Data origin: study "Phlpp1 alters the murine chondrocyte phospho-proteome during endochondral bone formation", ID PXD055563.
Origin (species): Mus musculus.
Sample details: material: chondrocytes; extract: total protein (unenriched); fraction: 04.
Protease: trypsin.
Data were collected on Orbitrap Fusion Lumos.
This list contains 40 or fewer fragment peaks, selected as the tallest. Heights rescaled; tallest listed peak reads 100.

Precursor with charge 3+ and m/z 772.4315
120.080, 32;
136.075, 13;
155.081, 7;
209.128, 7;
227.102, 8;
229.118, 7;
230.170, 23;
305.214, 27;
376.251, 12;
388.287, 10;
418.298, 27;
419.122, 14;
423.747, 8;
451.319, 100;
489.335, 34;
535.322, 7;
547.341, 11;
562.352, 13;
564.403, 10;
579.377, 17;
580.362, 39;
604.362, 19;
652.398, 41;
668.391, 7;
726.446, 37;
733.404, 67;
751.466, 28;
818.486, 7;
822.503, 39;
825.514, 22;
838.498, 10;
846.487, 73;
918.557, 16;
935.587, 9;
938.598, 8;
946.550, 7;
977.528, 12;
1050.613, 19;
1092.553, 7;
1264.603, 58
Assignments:
imm(F): 120.080
int LD: 229.118
intact tag: 305.214
b1: 376.251
int MDGD: 419.122
y1: 451.319
b2: 489.335
y2-NH3: 562.352
y2: 579.377
b3: 604.362
y3: 726.446
b4: 733.404
y4: 825.514
b5: 846.487
y5: 938.598
b6: 977.528
b7: 1092.553
b9: 1264.603
Top candidate: (tmtpro)-ALDELMDGDIIVFQK(tmtpro)
Probability: 0.99
Molecular formula: C92[13C]14H173N19[15N]4O31S | Precursor error: -0.6 ppm | Intensity explained: 61% | Precursor neutral mass: 2314.273 Da | Residues whose order the peaks leave open: G8-D9